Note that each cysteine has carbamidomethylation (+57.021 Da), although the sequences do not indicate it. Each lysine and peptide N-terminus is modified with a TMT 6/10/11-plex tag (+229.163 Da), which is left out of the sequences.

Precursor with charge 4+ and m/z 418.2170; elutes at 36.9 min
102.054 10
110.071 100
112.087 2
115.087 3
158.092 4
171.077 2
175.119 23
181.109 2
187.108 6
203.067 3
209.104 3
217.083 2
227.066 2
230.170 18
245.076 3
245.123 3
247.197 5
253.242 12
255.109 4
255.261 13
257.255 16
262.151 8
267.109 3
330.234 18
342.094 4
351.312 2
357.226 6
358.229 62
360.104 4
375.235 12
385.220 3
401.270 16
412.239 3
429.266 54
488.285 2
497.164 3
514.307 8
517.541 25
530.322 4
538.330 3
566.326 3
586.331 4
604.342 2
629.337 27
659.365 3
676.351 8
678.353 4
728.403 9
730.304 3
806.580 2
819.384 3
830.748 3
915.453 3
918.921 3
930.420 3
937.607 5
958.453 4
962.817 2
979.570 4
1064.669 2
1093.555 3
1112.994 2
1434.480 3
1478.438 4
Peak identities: 102.054 -> imm(E) | 110.071 -> imm(H) | 112.087 -> imm(R-NH3) | 158.092 -> y1-NH3 | 175.119 -> y1 | 181.109 -> internal-AH-CO | 209.104 -> internal-AH | 217.083 -> internal-ED-CO | 227.066 -> internal-ED-H2O | 230.170 -> intact tag | 245.076 -> internal-ED | 245.123 -> y2-NH3 | 262.151 -> y2 | 267.109 -> internal-HE | 330.234 -> a1 | 342.094 -> internal-EDD-H2O | 357.226 -> y3-H2O | 358.229 -> b1 | 360.104 -> internal-EDD | 375.235 -> y3 | 385.220 -> internal-DRL | 401.270 -> a2 | 412.239 -> b2-NH3 | 429.266 -> b2 | 497.164 -> internal-HEDD | 514.307 -> y4-NH3 | 538.330 -> a3 | 566.326 -> b3 | 629.337 -> y5-NH3 | 728.403 -> y6-NH3 | 958.453 -> y8-NH3
Sequences that fit:
#1 QAHEDDVDRLSR, 0.99
Mods: only the fixed ones
Formula: C65[13C]4H113N22[15N]O25
Calculated monoisotopic mass: 1668.8383 Da
Bond coverage: 6 of 11
Source protein: Rootletin (MGAL_10B030738, A0A8B6DTX0)
Protein's organism: Mytilus galloprovincialis
Precursor neutral mass: 1668.839 Da
Stretches of unproven order: E4-R9

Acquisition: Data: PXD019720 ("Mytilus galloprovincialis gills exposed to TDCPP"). Sampled organism(s): Mytilus galloprovincialis. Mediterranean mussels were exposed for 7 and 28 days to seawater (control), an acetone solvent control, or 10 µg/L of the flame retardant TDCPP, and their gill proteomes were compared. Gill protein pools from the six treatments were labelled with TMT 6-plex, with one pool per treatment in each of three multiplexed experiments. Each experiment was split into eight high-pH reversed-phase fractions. Experimental condition: run type: fraction series; material: gills; mixed conditions: control, solvent control (acetone) and TDCPP 10 µg/L at 7 and 28 days; extract: high pH reversed-phase peptide fraction; fraction: fraction 1. Protein cleavage by trypsin. The experiment used LTQ Orbitrap Elite as its mass spectrometer.